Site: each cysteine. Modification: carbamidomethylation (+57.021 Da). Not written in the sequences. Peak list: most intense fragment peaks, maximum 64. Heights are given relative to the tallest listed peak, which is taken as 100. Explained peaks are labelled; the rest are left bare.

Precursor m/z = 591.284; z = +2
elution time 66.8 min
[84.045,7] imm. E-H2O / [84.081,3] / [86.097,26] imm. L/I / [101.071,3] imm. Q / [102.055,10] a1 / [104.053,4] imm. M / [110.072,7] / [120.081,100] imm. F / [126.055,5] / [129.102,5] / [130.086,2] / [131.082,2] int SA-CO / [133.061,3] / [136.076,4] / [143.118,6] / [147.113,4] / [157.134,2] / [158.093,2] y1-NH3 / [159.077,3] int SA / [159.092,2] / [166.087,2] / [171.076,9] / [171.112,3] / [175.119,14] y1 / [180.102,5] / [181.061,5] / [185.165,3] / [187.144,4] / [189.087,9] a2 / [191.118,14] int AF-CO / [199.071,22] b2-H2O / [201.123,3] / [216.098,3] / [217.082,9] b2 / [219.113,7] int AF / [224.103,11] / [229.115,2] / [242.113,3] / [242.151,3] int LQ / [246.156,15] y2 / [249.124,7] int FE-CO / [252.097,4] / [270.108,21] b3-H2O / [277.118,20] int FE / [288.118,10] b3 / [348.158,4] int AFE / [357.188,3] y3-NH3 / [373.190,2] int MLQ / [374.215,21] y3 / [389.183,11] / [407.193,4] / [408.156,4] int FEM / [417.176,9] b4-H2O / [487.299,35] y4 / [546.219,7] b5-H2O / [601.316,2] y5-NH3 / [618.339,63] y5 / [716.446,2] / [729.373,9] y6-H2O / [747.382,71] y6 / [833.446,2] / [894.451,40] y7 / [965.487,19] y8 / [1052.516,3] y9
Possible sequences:
* ESAFEMLQAR | 0.99
PTMs: none | Molecular formula: C50H80N14O17S | Calculated mass: 1180.5547 Da | Matched intensity: 83% | Backbone bonds with an ion: 9 of 9 | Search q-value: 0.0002 | Residues whose order the peaks leave open: none

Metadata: The biological material was derived from Methylocystis hydrogenophila. The sample: strain: SC2; material: cells. The proteins had been digested by trypsin. The peptides were measured on Q Exactive.